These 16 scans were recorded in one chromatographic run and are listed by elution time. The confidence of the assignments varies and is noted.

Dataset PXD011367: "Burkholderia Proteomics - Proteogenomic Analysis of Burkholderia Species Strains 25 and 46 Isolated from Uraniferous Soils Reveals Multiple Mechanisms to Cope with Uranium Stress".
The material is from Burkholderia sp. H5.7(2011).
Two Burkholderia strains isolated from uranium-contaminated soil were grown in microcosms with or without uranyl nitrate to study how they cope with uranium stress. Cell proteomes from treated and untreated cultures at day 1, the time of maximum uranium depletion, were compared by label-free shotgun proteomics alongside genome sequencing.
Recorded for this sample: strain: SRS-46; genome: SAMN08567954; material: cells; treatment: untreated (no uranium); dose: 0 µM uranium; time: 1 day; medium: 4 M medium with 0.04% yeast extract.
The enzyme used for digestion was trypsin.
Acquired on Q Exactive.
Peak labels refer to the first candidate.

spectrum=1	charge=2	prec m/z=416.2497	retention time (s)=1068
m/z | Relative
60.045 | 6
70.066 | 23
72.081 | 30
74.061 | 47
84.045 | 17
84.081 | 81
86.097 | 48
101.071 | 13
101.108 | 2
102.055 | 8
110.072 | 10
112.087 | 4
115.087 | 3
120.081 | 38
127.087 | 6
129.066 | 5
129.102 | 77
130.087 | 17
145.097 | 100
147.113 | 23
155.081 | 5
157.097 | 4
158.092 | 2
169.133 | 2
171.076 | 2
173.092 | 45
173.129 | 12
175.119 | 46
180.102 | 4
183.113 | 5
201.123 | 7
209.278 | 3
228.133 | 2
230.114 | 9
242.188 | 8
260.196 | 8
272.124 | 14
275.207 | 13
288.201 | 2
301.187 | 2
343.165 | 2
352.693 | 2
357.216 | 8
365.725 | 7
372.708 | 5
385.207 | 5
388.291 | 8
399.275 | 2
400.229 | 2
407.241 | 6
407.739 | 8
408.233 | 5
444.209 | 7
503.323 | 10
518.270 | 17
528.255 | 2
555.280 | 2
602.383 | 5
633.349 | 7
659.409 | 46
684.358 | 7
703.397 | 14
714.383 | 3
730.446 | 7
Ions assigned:
72.081,imm V
74.061,a_1
84.081,imm K-NH3
86.097,imm L/I
101.071,AG-CO internal
101.108,imm K
129.066,AG internal
129.102,y_1-H2O
130.087,y_1-NH3
145.097,a_2
147.113,y_1
155.081,b_2-H2O
157.097,GV internal
173.092,b_2
228.133,AGV internal
230.114,b_3
242.188,IK internal
272.124,GVD internal
275.207,y_2
357.216,y_7-NH3^2+
365.725,y_7^2+
385.207,GVDI internal
388.291,y_3
407.241,parent-H2O^2+
407.739,parent-NH3^2+
444.209,b_5
503.323,y_4
602.383,y_5
659.409,y_6
730.446,y_7
Best match: TAGVDIKK (99%)
Monoisotopic mass: 830.4862 Da | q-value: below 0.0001

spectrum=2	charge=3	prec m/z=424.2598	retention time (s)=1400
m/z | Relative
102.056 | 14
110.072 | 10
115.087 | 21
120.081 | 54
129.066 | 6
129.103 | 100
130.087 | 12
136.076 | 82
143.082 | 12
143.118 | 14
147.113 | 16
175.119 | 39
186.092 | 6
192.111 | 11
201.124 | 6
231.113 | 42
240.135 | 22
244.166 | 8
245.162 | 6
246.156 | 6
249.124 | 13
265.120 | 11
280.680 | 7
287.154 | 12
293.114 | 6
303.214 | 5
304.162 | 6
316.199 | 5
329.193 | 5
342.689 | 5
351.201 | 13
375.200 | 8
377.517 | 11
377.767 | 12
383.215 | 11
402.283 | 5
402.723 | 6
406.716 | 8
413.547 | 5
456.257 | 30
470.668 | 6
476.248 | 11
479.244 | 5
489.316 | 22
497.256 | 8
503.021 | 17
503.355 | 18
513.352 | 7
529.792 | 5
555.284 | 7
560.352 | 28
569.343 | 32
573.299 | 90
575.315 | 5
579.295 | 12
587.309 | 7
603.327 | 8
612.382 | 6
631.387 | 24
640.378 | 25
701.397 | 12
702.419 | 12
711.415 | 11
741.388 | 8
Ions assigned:
102.056,imm E
175.119,y_1
245.162,y_4^2+
280.680,y_5^2+
303.214,y_2
316.199,y_6^2+
383.215,b_8-NH3^2+
402.283,y_3
456.257,b_4
489.316,y_4
560.352,y_5
569.343,b_5
612.382,a_6
631.387,y_6
640.378,b_6
711.415,b_7
Best match: RVAELAAASVKR (99%)
Monoisotopic mass: 1269.7517 Da | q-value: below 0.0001
Likely also present: EFYEKPTAER (3+, m/z 423.88): y_2 304.162, y_3 375.200, y_4 476.248, y_5 573.299, y_6 701.397

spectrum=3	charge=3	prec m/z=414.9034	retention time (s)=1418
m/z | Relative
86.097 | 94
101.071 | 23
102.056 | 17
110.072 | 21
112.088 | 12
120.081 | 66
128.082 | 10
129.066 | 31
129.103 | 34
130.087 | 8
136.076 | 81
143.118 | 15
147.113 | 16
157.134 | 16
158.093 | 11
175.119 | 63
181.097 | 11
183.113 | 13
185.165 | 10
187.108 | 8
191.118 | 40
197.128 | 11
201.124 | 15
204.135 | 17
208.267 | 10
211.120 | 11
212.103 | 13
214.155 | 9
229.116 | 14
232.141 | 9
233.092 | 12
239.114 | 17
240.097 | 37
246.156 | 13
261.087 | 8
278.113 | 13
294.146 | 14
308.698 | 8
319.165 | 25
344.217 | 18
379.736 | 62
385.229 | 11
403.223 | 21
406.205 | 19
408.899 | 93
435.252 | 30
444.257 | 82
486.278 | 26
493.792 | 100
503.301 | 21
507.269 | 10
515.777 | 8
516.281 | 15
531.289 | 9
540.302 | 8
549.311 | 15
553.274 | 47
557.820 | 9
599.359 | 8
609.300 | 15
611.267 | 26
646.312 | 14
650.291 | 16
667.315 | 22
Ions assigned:
86.097,imm L/I
101.071,a_1
102.056,imm E
112.088,imm R-NH3
158.093,y_1-NH3
175.119,y_1
201.124,VE-CO internal
229.116,VE internal
239.114,b_2-H2O
240.097,b_2-NH3
308.698,y_5^2+
344.217,y_6^2+
379.736,y_7^2+
385.229,y_3-NH3
408.899,parent-H2O^3+
435.252,y_8-H2O^2+
444.257,y_8^2+
486.278,y_4-NH3
493.792,y_9^2+
503.301,y_4
549.311,y_10-NH3^2+
557.820,y_10^2+
599.359,y_5-NH3
609.300,b_6-H2O
Best match: QQVEAALTARR (99%)
Monoisotopic mass: 1241.6840 Da | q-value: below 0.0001

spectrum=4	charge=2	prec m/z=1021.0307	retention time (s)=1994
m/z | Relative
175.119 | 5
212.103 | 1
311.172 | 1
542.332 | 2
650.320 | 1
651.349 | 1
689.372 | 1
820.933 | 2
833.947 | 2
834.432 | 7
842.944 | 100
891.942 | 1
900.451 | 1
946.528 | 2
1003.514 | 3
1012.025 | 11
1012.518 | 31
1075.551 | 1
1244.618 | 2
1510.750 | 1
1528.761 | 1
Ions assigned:
175.119,y_1
212.103,PN internal
311.172,PNV internal
650.320,b_6-NH3
833.947,y_14-H2O^2+
834.432,y_14-NH3^2+
842.944,y_14^2+
891.942,y_15-NH3^2+
900.451,y_15^2+
946.528,y_7
1012.025,parent-H2O^2+
1012.518,parent-NH3^2+
1075.551,y_8
1244.618,y_10-NH3
Best match: QIDPNVIGEEHYTITRR (90%)
Monoisotopic mass: 2040.0389 Da | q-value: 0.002

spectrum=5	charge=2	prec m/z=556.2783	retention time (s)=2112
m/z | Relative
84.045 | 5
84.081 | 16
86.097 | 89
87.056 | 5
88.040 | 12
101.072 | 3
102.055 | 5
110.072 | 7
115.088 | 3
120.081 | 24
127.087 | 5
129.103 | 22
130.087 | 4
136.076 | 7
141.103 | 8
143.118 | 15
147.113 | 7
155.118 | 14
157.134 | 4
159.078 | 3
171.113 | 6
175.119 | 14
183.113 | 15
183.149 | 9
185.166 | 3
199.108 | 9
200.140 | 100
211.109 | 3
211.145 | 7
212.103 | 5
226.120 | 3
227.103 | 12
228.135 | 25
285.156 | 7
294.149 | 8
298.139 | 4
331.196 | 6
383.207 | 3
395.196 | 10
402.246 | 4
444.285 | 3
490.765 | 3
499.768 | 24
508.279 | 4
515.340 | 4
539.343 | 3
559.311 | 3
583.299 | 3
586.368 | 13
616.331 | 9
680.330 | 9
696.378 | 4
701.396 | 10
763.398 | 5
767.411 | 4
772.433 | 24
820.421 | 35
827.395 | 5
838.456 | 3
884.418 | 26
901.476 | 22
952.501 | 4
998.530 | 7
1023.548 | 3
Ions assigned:
84.081,imm K-NH3
86.097,imm L/I
87.056,a_1
88.040,imm D
120.081,imm F
129.103,y_1-H2O
130.087,y_1-NH3
143.118,IG-CO internal
147.113,y_1
171.113,IG internal
200.140,a_2
211.109,b_2-NH3
228.135,b_2
285.156,b_3
294.149,y_2
331.196,y_3-CH4SO
395.196,y_3
508.279,y_4
559.311,y_5-CH4SO
616.331,y_6-CH4SO
680.330,y_6
763.398,y_7-CH4SO
820.421,y_8-CH4SO
827.395,y_7
884.418,y_8
Best match: NIGFGDITM[+15.9949]K (99%)
Monoisotopic mass: 1110.5379 Da | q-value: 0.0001

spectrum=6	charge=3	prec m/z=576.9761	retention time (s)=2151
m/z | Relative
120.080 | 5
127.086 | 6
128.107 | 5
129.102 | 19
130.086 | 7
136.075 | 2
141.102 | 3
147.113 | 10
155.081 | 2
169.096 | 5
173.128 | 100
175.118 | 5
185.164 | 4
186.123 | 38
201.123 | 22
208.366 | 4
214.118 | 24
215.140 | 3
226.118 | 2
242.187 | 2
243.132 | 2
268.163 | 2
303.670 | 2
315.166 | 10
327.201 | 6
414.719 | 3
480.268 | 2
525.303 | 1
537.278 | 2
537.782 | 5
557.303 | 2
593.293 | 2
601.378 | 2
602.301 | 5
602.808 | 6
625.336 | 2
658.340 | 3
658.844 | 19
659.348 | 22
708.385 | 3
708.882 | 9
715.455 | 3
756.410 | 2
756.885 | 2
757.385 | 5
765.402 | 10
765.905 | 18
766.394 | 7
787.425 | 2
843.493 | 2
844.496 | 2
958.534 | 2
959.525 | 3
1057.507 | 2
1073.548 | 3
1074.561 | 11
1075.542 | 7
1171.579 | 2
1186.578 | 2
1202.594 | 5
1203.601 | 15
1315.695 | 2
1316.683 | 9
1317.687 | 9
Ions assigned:
129.102,y_1-H2O
130.086,y_1-NH3
147.113,y_1
173.128,a_2
201.123,b_2
242.187,y_2-H2O
315.166,b_3
327.201,NVL internal
537.278,y_9^2+
593.293,y_10-NH3^2+
601.378,y_5
658.340,y_11^2+
843.493,y_7
844.496,y_7 isotope
958.534,y_8
1073.548,y_9
1202.594,y_10
1315.695,y_11
Best match: TVNVLEDDEIRQGIK (99%)
Monoisotopic mass: 1727.9054 Da | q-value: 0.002

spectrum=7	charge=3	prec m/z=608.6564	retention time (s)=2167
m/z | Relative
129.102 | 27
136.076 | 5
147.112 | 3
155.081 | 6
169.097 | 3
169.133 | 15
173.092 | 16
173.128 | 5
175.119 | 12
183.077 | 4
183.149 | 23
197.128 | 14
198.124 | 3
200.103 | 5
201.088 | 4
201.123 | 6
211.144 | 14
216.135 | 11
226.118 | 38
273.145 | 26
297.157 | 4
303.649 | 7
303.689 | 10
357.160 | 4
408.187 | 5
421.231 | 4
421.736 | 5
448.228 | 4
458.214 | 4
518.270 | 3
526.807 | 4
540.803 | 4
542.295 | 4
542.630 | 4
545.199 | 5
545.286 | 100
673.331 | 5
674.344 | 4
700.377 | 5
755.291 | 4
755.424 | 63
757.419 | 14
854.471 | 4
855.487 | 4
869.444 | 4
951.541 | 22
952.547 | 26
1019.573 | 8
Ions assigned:
169.097,AP internal
169.133,PV-CO internal
173.092,a_2
175.119,y_1
183.077,b_2-H2O
183.149,PI-CO internal
197.128,PV internal
198.124,PQ-CO internal
201.088,b_2
211.144,PI internal
216.135,SK internal
226.118,PQ internal
273.145,y_5^2+
297.157,APQ internal
357.160,PQM internal
408.187,b_4-H2O
448.228,y_4
545.286,y_5
673.331,PQMTSK internal
755.424,y_7
951.541,y_9
952.547,y_9 isotope
Best match: EAPQMTSKPVPIPAMAR (90%)
Monoisotopic mass: 1822.9434 Da | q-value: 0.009

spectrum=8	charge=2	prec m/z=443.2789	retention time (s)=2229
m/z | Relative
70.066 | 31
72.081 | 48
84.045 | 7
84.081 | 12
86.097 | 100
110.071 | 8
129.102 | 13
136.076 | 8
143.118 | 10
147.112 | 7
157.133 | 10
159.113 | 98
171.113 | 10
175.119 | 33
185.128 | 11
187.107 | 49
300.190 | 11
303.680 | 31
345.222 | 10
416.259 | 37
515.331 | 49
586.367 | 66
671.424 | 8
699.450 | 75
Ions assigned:
72.081,imm V
86.097,imm L/I
143.118,AV-CO internal
157.133,LA-CO internal
159.113,a_2
171.113,AV internal
175.119,y_1
185.128,LA internal
187.107,b_2
300.190,b_3
345.222,y_3
416.259,y_4
515.331,y_5
586.367,y_6
699.450,y_7
Best match: SVLAVAGLR (99%)
Monoisotopic mass: 884.5444 Da | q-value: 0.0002

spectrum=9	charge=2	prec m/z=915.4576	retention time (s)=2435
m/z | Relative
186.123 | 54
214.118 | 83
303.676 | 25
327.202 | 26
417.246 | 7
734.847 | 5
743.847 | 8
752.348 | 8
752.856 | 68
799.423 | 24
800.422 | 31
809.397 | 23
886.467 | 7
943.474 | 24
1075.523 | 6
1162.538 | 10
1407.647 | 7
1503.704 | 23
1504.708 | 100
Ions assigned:
186.123,a_2
214.118,b_2
327.202,b_3
417.246,y_3
743.847,y_15-NH3^2+
752.348,y_15^2+
799.423,y_7
886.467,y_8
943.474,y_9
1503.704,y_15
Best match: NVLPGSTSMGSPGIDEIR (90%)
Monoisotopic mass: 1828.8989 Da | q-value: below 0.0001

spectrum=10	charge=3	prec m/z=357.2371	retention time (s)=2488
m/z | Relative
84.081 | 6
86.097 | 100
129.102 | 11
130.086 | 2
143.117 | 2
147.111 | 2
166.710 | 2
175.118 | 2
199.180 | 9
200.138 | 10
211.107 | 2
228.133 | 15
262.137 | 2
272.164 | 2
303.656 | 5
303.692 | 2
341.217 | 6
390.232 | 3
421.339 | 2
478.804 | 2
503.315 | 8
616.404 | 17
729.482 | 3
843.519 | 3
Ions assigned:
84.081,imm K-NH3
86.097,imm L/I
129.102,y_1-H2O
130.086,y_1-NH3
147.111,y_1
199.180,a_2
200.138,LN-CO internal
228.133,LN internal
262.137,y_2
341.217,b_3
390.232,y_3
478.804,y_8^2+
503.315,y_4
616.404,y_5
729.482,y_6
843.519,y_7
Best match: ILNILLKDK (99%)
Monoisotopic mass: 1068.6907 Da | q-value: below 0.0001

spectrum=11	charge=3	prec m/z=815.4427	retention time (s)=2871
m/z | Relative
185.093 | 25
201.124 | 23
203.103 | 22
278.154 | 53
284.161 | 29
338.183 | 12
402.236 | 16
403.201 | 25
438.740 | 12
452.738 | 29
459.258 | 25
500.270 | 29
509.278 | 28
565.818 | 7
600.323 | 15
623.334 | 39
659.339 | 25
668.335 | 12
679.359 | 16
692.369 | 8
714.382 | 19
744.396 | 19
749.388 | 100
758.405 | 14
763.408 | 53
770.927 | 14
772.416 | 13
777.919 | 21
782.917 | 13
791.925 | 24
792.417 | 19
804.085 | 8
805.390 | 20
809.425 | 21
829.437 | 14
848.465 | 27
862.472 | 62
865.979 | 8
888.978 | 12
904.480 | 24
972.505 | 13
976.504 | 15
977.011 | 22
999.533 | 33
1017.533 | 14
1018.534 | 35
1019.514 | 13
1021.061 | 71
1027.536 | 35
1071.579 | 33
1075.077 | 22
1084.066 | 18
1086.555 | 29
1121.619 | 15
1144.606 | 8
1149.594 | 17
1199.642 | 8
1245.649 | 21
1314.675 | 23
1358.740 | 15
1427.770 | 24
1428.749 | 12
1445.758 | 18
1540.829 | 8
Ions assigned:
201.124,LS internal
278.154,y_2
338.183,LSH internal
403.201,b_8^2+
452.738,b_9^2+
500.270,y_9^2+
509.278,b_10^2+
565.818,b_11^2+
600.323,y_11^2+
623.334,b_12^2+
668.335,b_7
692.369,y_6
714.382,y_13^2+
744.396,y_20^3+
749.388,y_7
763.408,y_21^3+
770.927,y_14^2+
782.917,b_15-H2O^2+
791.925,b_15^2+
805.390,b_8
809.425,parent-H2O^3+
848.465,b_16^2+
862.472,y_8
888.978,y_16^2+
904.480,b_9
977.011,b_19^2+
999.533,y_9
1017.533,b_10
1018.534,b_20-H2O^2+
1027.536,b_20^2+
1075.077,b_21-H2O^2+
1084.066,b_21^2+
1086.555,y_10
1144.606,y_21^2+
1149.594,b_22^2+
1199.642,y_11
1245.649,b_12
1314.675,y_12
1358.740,b_13
1427.770,y_13
1428.749,b_14-NH3
1445.758,b_14
1540.829,y_14
Best match: GVGPNKDHVLLDLSHIGAETIMK (99%)
Monoisotopic mass: 2443.2893 Da | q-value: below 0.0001

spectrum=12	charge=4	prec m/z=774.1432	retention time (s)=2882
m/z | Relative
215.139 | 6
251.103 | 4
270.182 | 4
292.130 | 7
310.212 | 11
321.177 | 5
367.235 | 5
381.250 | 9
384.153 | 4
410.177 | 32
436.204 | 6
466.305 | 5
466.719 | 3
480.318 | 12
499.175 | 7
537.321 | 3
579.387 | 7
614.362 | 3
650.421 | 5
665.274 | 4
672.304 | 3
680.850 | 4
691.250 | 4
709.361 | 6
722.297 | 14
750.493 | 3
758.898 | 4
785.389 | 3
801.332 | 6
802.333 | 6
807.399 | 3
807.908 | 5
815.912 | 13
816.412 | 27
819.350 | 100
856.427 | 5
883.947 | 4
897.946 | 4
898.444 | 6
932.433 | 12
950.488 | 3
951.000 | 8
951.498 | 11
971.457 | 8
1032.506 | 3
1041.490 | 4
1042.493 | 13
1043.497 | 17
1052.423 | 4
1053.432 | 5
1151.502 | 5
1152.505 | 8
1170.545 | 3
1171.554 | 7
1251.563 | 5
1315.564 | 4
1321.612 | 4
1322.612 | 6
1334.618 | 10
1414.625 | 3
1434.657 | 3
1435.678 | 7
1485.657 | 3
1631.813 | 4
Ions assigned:
270.182,b_3
310.212,PVI internal
321.177,y_3
367.235,b_4
381.250,PVIA internal
384.153,PGND internal
410.177,y_8^2+
436.204,y_4
466.305,b_5
466.719,y_9^2+
480.318,PVIAV internal
499.175,PGNDD internal
579.387,b_6
650.421,b_7
665.274,y_6
722.297,y_7
801.332,y_8-H2O
802.333,y_8-H2O isotope
819.350,y_8
932.433,y_9
950.488,b_19^2+
Best match: LGVPVIAVVDTNHSPEGVDYVIPGNDDSSK (90%)
Monoisotopic mass: 3092.5302 Da | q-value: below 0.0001

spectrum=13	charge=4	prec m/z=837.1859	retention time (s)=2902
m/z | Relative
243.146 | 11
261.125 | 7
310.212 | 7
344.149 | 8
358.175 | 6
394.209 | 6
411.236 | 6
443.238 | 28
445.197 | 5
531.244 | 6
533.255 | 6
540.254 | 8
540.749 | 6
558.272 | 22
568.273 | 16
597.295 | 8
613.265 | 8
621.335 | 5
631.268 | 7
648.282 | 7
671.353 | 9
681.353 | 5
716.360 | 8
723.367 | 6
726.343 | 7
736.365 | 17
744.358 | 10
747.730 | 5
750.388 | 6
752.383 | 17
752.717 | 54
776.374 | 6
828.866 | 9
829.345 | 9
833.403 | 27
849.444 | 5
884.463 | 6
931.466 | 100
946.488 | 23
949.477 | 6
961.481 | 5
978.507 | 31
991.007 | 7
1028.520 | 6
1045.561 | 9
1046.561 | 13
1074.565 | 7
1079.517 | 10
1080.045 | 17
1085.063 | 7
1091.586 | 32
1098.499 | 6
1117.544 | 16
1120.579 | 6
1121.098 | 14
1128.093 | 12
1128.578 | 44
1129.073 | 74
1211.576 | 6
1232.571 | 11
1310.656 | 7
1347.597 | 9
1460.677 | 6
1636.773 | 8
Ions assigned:
243.146,b_2
358.175,PPY internal
394.209,b_4-NH3
411.236,b_4
533.255,y_5
568.273,PQNLD internal
621.335,y_12-H2O^2+
631.268,y_6-NH3
648.282,y_6
681.353,PQNLDI internal
716.360,b_13-NH3^2+
750.388,b_7
752.383,y_21^3+
776.374,y_7
833.403,y_8
946.488,y_9
949.477,y_18^2+
961.481,b_9-NH3
978.507,b_9
1028.520,y_10-NH3
1045.561,y_10
1074.565,b_10-NH3
1091.586,b_10
Best match: NKPAPQNLDIPPYMFTSATTLVIGKDEKGEA (90%)
Monoisotopic mass: 3344.6962 Da | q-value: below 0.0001

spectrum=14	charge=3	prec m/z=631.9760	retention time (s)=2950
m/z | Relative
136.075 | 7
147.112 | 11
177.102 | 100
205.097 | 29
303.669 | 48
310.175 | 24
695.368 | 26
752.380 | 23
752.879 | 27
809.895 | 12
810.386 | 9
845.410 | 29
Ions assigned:
136.075,imm Y
147.112,y_1
177.102,a_2
205.097,b_2
310.175,y_2
695.368,y_6
752.380,y_12^2+
752.879,y_12^2+ isotope
809.895,y_13^2+
845.410,y_14^2+
Best match: GFADYRFDNIANSIYK (90%)
Monoisotopic mass: 1892.9057 Da | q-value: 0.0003

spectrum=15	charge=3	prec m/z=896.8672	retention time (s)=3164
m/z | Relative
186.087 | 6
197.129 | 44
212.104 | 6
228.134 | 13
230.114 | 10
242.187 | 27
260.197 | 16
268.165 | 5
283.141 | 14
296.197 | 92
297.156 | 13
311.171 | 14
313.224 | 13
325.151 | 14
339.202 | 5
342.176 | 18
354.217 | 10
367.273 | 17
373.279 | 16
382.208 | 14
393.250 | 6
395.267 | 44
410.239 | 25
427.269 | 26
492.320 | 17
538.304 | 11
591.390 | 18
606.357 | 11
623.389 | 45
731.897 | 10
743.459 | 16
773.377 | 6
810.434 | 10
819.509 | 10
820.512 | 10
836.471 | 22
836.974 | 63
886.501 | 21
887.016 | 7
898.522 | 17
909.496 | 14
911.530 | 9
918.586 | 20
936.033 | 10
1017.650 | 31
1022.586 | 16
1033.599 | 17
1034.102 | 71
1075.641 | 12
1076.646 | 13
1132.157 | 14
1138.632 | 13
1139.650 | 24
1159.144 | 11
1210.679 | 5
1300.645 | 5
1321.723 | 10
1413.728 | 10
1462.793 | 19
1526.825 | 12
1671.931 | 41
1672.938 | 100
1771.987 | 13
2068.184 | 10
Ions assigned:
242.187,b_2
260.197,y_2
268.165,PIG internal
283.141,ANP internal
296.197,b_3-NH3
311.171,NPV internal
313.224,b_3
339.202,PIGA internal
373.279,y_3
382.208,ANPV internal
393.250,PVPV internal
395.267,VPVV internal
410.239,b_4-NH3
427.269,b_4
492.320,PVPVV internal
591.390,PVPVVV internal
606.357,b_6-NH3
623.389,b_6
743.459,y_7
819.509,b_8
820.512,b_8 isotope
836.471,y_16^2+
909.496,b_18^2+
918.586,b_9
1017.650,b_10
1033.599,y_20^2+
1075.641,y_10
1076.646,y_10 isotope
1671.931,y_16
Best match: LKANPVPVVVPIGAEEGFKGVVDLIK (90%)
Monoisotopic mass: 2687.5626 Da | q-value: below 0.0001

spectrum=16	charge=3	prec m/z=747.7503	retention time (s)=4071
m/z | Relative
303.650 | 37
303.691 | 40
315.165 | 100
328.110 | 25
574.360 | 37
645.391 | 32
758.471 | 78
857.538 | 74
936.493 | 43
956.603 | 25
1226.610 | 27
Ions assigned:
315.165,SGAV internal
574.360,y_6
645.391,y_7
758.471,y_8
857.538,y_9
956.603,y_10
Best match: QASGAVIVDVEDTVVLATVVGAK (60%)